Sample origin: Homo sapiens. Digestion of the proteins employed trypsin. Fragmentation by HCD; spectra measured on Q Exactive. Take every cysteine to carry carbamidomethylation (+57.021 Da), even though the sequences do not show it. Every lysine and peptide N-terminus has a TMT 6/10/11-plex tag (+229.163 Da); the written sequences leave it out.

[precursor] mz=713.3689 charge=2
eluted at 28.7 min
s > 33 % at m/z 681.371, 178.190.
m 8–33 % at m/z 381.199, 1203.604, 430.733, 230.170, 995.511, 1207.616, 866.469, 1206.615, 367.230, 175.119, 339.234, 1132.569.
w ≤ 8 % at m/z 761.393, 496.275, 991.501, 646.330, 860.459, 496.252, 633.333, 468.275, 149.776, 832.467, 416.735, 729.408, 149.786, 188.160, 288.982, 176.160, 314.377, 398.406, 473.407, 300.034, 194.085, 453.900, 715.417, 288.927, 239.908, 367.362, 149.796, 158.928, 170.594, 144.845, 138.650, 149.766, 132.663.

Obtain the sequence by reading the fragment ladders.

The precursor's neutral mass is 1424.723 Da, given m/z 713.3689 and charge 2+.

Reading the b ions from the N-terminus, with a proton (1.007) as the start:
b1 367.230: +366.223 = H with the terminal +229.16
b2 496.275: +129.045 = E
b3 633.333: +137.058 = H
b4 761.393: +128.060 = Q
b5 860.459: +99.066 = V
b6 991.501: +131.042 = M
Difference between MH+ less water and the last b ion: 416.22 = residues not identified by this step

Sequence with mass gaps: HEHQVM[gap 416.22].

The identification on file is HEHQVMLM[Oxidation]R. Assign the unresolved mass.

LM[Oxidation]R accounts for the 416.22 gap (calc. 416.221).
Peptide mass: 1424.722 Da (calculated).

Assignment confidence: 99%
Annotated peaks:
p-64(2+) 681.371
b4(2+) 381.199
b5(2+) 430.733
intact tag 230.170
y8-64 995.511
y7-64 866.469
b1 367.230
y1 175.119
a1 339.234
b4 761.393
b2 496.275
b6 991.501
b5 860.459
b6(2+) 496.252
b3 633.333
a2 468.275
a5 832.467
y6-64 729.408